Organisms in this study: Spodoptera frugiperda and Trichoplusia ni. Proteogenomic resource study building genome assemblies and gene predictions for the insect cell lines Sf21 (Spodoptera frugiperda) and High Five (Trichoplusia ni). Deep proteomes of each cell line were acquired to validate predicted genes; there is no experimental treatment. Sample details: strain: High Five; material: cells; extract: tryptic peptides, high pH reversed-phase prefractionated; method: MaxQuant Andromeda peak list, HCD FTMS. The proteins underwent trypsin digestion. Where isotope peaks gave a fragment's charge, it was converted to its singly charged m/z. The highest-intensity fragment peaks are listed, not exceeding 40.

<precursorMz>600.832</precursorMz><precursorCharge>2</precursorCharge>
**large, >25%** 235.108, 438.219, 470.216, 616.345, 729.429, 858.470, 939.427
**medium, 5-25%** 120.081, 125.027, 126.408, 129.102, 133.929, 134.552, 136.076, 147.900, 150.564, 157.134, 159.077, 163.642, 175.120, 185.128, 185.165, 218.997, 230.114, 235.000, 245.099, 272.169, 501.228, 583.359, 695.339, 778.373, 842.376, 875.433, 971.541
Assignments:
175.120,y1 +R
616.345,y6
729.429,y7 +L
858.470,y8 +E
159.077,b2 +SA
230.114,b3 +A
Peptide: SAALELGEVGVR
Confidence in the match: confident
Modifications: none
Formula: C51H89N15O18
Explained intensity: 29%
Species: Trichoplusia ni
Order not shown by the fragments: S1-A2, G7-V11